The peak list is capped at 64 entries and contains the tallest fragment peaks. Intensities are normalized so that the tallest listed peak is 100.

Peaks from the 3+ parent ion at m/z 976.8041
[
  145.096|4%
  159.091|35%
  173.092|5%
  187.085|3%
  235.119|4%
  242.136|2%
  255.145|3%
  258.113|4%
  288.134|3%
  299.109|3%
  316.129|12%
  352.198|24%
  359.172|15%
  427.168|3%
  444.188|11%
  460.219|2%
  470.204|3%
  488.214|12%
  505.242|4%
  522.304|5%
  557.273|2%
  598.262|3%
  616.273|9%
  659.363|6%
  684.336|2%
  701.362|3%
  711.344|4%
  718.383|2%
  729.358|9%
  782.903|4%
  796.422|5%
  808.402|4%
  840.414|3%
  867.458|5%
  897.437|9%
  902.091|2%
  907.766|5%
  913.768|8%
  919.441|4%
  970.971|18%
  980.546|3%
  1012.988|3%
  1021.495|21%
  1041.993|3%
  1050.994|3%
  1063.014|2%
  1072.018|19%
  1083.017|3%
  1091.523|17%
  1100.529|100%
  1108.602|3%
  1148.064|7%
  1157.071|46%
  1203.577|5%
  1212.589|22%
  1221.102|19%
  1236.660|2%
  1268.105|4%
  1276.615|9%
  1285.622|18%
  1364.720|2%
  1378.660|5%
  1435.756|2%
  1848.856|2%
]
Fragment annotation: a2 at 145.096 | imm(W) at 159.091 | b2 at 173.092 | internal-PH at 235.119 | y2 at 255.145 | internal-WE-CO at 288.134 | internal-WE at 316.129 | y3 at 352.198 | b3 at 359.172 | internal-WEQ at 444.188 | a4 at 460.219 | b4-H2O at 470.204 | b4 at 488.214 | y5 at 522.304 | internal-WEQL at 557.273 | b5-H2O at 598.262 | b5 at 616.273 | y6 at 659.363 | a6 at 701.362 | b6-H2O at 711.344 | y13++ at 718.383 | b6 at 729.358 | y14++ at 782.903 | y7 at 796.422 | y15++ at 840.414 | y8 at 867.458 | y16++ at 897.437 | y24+++ at 919.441 | y17++ at 970.971 | y9 at 980.546 | y18-NH3++ at 1012.988 | y18++ at 1021.495 | y19-H2O++ at 1063.014 | y19++ at 1072.018 | y20-H2O++ at 1091.523 | y20++ at 1100.529 | y10 at 1108.602 | y21-H2O++ at 1148.064 | y21++ at 1157.071 | y22-NH3++ at 1212.589 | y22++ at 1221.102 | y11 at 1236.660 | y23-H2O++ at 1276.615 | y23++ at 1285.622 | y12 at 1364.720 | y24++ at 1378.660 | y13 at 1435.756
First choice: TAWEQLGTTFNDEAQQQLAHHGLPHV [99%]
Modifications: none | Elemental formula: C129H190N38O41 | Error: -1.6 ppm | Intensity explained: 90% | Bonds covered: 22 of 25 | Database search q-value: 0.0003 | Source protein: GLOBIN domain-containing protein (HPBE_LOCUS8958, A0A183FNA3) | Position in protein: 151-176 | Protein's organism: Heligmosomoides polygyrus | Measured neutral mass: 2927.390 Da

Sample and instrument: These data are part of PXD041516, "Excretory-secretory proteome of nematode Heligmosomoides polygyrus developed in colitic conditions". The sample was obtained from Heligmosomoides polygyrus bakeri. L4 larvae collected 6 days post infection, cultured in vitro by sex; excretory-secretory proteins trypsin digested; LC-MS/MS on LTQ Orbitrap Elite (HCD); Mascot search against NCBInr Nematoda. Recorded for this sample: material: excretory-secretory products; time: L4 stage (6 days post infection). Digestion protease: trypsin. Instrument of acquisition: LTQ Orbitrap Elite.